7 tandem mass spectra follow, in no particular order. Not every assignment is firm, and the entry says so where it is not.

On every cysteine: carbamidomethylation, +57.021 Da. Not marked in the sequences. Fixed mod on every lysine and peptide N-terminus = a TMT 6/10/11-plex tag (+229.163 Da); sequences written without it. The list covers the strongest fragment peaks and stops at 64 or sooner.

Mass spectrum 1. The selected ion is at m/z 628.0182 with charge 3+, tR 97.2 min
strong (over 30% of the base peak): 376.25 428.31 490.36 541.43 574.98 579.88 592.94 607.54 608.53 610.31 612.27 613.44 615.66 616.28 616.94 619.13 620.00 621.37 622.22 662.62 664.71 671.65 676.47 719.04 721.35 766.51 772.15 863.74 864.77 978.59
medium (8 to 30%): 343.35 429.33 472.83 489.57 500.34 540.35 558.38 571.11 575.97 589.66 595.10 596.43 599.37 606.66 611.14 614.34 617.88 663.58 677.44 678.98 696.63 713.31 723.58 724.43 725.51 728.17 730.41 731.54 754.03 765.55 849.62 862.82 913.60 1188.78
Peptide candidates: {"LSQYQEPIH(+15.99)LPGVR": "moderate"}
Ion assignments: precursor-H2O^3+ at 622.22, y4 at 428.31, y5 at 541.43, y6-H2O at 676.47, b4 at 721.35, b6 at 978.59, b9^2+ at 671.65, b8^2+ at 595.10, b3 at 558.38, b10^2+ at 728.17, y6-H2O isotope at 677.44, b3-H2O at 540.35, b8 at 1188.78, y4 isotope at 429.33, b1 at 343.35, b5 at 849.62

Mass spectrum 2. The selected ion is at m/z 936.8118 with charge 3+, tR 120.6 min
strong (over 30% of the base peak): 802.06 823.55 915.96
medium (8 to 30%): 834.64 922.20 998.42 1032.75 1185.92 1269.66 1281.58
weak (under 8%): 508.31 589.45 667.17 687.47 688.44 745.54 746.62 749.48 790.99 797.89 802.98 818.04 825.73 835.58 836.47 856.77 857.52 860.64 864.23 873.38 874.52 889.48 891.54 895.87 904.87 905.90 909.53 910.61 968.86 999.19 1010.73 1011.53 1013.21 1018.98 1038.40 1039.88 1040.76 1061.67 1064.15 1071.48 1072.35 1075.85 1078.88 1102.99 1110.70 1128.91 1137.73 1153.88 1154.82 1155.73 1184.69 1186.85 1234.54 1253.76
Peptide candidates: {"CPTPPMM(+15.99)TLISVGGQ(-17.03)HQGVFGLPR": "very low", "CPTPPM(+15.99)MTLISVGGQ(-17.03)HQGVFGLPR": "very low", "CPTPPMMTLISVGGQ(-17.03)H(+15.99)QGVFGLPR": "very low"}
Same sequence; the site is what is uncertain.
Ion assignments (first sequence): b17^2+ at 1032.75, y8 at 873.38, y7 at 745.54, y7 isotope at 746.62, y5 at 589.45, y8 isotope at 874.52

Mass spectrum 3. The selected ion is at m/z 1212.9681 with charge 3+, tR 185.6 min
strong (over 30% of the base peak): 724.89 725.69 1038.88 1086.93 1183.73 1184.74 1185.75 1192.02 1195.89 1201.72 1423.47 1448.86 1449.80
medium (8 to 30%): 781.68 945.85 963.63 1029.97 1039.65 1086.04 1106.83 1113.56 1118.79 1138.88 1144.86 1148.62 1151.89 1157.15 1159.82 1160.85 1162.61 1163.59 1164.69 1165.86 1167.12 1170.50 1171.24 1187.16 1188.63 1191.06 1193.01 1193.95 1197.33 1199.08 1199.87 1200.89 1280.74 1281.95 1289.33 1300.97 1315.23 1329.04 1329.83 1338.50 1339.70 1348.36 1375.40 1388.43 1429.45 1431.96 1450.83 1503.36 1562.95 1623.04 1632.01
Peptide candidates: no reliable match

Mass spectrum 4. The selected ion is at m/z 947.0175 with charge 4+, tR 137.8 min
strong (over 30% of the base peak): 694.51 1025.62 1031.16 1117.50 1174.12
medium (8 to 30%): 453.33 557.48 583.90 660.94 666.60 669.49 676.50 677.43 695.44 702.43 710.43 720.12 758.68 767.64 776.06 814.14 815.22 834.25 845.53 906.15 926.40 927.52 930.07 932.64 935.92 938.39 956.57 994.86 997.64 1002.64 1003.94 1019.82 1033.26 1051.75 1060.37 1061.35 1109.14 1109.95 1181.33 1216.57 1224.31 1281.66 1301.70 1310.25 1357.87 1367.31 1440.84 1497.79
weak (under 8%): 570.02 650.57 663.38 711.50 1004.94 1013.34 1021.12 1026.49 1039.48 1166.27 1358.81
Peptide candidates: {"IITHPNFNGNTLDNDIM(+15.99)LIKLSSPATLNSR picked at isotope +1": "moderate", "IITHPNFNGNTLDN(+0.98)DIM(+15.99)LIKLSSPATLNSR": "very low"}
Deamidation and a 13C precursor both add about 1 Da.
Ion assignments (first sequence): y26^3+ at 1031.16, b4 at 694.51, y19^2+ at 1174.12, y18^2+ at 1117.50, y20^2+ at 1224.31, y7 or y12^2+ at 758.68, b4 isotope at 695.44, b13^2+ at 834.25, b3 at 557.48, b6^2+ at 453.33, b11^2+ at 720.12, b10^2+ at 669.49, y13^2+ at 815.22, y21^2+ at 1281.66, b4-H2O at 676.50, b8^2+ at 583.90, y9 at 932.64, y8 at 845.53, y16^2+ at 1002.64

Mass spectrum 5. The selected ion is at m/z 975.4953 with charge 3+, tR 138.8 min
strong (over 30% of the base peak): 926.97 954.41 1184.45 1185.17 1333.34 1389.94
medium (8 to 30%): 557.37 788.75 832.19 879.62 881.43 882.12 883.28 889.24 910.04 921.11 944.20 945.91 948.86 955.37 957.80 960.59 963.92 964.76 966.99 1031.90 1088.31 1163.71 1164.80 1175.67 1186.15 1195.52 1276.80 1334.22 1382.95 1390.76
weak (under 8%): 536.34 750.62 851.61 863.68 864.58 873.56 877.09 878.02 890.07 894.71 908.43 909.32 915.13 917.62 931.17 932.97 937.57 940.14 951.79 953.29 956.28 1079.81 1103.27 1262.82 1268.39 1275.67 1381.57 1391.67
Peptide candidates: unassigned

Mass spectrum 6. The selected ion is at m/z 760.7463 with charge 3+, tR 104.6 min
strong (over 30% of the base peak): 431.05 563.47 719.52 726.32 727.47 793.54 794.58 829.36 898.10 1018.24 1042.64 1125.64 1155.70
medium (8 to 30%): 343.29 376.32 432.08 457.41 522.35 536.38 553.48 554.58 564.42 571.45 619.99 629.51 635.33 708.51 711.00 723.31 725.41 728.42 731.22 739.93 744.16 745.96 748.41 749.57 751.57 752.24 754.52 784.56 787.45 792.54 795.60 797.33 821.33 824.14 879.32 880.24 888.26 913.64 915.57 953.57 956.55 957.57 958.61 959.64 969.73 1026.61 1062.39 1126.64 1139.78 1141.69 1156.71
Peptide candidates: unassigned

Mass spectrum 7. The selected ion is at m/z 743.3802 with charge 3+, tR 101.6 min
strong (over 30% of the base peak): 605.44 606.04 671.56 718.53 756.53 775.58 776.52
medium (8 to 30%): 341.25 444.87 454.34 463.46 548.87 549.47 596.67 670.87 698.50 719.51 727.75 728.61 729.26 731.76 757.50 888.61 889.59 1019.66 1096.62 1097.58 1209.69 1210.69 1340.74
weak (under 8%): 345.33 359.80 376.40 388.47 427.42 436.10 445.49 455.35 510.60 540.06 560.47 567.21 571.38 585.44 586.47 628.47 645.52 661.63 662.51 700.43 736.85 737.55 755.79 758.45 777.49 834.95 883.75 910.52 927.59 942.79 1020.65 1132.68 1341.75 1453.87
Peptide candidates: {"DPEGQPGGELMLGGTD(-18.01)SK": "moderate", "DPEGQPGGELMLGGTDS(-18.01)K": "very low", "DPEGQPGGELMLGGT(-18.01)DSK": "very low"}
Same sequence; the site is what is uncertain.
Ion assignments (first sequence): y6 at 775.58, b10^2+ at 605.44, b5 at 756.53, y5 at 718.53, y6 isotope at 776.52, y7 at 888.61, b11^2+ at 670.87, b9^2+ at 548.87, b12^2+ at 727.75, b9 at 1096.62, y8 at 1019.66, b10 at 1209.69, y7 isotope at 889.59, y5 isotope at 719.51, y2 at 463.46, b9 isotope at 1097.58, b11 at 1340.74, y7^2+ at 444.87, b10-H2O^2+ at 596.67, b10 isotope at 1210.69, b1 at 345.33, y9^2+ at 567.21, b11 isotope at 1341.75, y8 isotope at 1020.65, y8^2+ at 510.60, y5^2+ at 359.80, b3 at 571.38, y6^2+ at 388.47, y4 at 661.63, b4 at 628.47, y17^2+ at 942.79, y3 at 560.47, b16^2+ at 883.75, y5-H2O at 700.43, y1 at 376.40, b12 at 1453.87, b9-H2O^2+ at 540.06, b15^2+ at 834.95, b7 at 910.52, y9 at 1132.68

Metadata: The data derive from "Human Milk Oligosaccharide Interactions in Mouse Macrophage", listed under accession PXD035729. Sample: Mus musculus. Proteins were digested with trypsin. Fragmented by CID. Expect fragment mass errors of up to 0.5 m/z.